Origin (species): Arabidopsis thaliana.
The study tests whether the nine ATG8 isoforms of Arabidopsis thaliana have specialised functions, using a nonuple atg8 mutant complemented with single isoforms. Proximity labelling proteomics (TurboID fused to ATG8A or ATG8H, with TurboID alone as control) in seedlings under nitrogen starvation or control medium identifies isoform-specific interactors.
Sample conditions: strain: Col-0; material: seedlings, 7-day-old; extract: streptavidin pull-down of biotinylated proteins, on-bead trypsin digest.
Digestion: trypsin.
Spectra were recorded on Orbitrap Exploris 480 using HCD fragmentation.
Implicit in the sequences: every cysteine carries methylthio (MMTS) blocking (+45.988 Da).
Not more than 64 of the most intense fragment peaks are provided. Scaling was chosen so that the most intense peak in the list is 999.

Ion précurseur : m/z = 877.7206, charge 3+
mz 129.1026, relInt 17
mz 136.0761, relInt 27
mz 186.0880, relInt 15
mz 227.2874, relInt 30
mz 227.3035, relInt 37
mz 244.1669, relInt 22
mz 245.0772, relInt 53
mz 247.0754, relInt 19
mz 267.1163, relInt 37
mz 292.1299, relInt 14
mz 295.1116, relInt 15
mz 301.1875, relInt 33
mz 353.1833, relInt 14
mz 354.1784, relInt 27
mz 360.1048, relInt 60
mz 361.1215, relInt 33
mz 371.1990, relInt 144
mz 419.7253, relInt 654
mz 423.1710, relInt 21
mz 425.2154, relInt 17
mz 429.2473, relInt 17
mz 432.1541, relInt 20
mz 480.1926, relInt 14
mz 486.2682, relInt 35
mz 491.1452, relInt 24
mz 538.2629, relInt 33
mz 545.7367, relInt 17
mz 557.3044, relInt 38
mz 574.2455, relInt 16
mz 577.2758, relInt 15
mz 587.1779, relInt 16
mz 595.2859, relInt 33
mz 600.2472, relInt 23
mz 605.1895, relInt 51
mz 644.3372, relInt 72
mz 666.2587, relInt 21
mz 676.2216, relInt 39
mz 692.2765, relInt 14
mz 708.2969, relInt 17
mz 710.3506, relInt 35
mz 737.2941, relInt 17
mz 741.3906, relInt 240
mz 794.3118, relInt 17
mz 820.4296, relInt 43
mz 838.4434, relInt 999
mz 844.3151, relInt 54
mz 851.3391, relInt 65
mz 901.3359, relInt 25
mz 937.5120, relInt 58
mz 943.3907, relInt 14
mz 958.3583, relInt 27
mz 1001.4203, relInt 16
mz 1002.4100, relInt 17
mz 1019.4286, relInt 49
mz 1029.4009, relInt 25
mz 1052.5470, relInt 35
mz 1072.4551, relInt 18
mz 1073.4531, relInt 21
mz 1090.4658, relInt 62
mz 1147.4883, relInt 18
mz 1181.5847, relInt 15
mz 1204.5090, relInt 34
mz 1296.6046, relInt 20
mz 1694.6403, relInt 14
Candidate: MYQGGEAGGPAAGGMDEDVPPSAGGAGPK
Certainty: confident
Modifications: none
Formula: C109H167N31O41S2
Theoretical neutral mass: 2630.1377 Da
Precursor error: +0.9 ppm
Bonds covered: 23 of 28
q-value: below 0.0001
Protein: Heat shock 70 kDa protein 3 (HSP70-3, O65719)
Position in protein: 616-644
Peak assignments:
mz 129.1026, relInt 17, ann y1-H2O
mz 136.0761, relInt 27, ann Y immonium
mz 186.0880, relInt 15, ann internal-QG
mz 227.2874, relInt 30, ann ?
mz 227.3035, relInt 37, ann ?
mz 244.1669, relInt 22, ann y2
mz 245.0772, relInt 53, ann internal-DE
mz 247.0754, relInt 19, ann internal-MD
mz 267.1163, relInt 37, ann a2
mz 292.1299, relInt 14, ann internal-YQ
mz 295.1116, relInt 15, ann b2
mz 301.1875, relInt 33, ann y3
mz 353.1833, relInt 14, ann internal-PPSA
mz 354.1784, relInt 27, ann internal-PAAGG
mz 360.1048, relInt 60, ann internal-DED
mz 361.1215, relInt 33, ann internal-GGMD
mz 371.1990, relInt 144, ann y9^2
mz 419.7253, relInt 654, ann y10^2
mz 423.1710, relInt 21, ann b3
mz 425.2154, relInt 17, ann ?
mz 429.2473, relInt 17, ann y5
mz 432.1541, relInt 20, ann ?
mz 480.1926, relInt 14, ann b4
mz 486.2682, relInt 35, ann y6
mz 491.1452, relInt 24, ann internal-MDED
mz 538.2629, relInt 33, ann ?
mz 545.7367, relInt 17, ann ?
mz 557.3044, relInt 38, ann y7
mz 574.2455, relInt 16, ann ?
mz 577.2758, relInt 15, ann ?
mz 587.1779, relInt 16, ann ?
mz 595.2859, relInt 33, ann ?
mz 600.2472, relInt 23, ann ?
mz 605.1895, relInt 51, ann ?
mz 644.3372, relInt 72, ann y8
mz 666.2587, relInt 21, ann b6
mz 676.2216, relInt 39, ann ?
mz 692.2765, relInt 14, ann ?
mz 708.2969, relInt 17, ann ?
mz 710.3506, relInt 35, ann ?
mz 737.2941, relInt 17, ann b7
mz 741.3906, relInt 240, ann y9
mz 794.3118, relInt 17, ann b8
mz 820.4296, relInt 43, ann y10-H2O
mz 838.4434, relInt 999, ann y10
mz 844.3151, relInt 54, ann ?
mz 851.3391, relInt 65, ann b9
mz 901.3359, relInt 25, ann ?
mz 937.5120, relInt 58, ann y11
mz 943.3907, relInt 14, ann ?
mz 958.3583, relInt 27, ann ?
mz 1001.4203, relInt 16, ann b11-H2O
mz 1002.4100, relInt 17, ann b11-NH3
mz 1019.4286, relInt 49, ann b11
mz 1029.4009, relInt 25, ann ?
mz 1052.5470, relInt 35, ann y12
mz 1072.4551, relInt 18, ann b12-H2O
mz 1073.4531, relInt 21, ann b12-H2O+i
mz 1090.4658, relInt 62, ann b12
mz 1147.4883, relInt 18, ann b13
mz 1181.5847, relInt 15, ann y13
mz 1204.5090, relInt 34, ann b14
mz 1296.6046, relInt 20, ann y14
mz 1694.6403, relInt 14, ann b18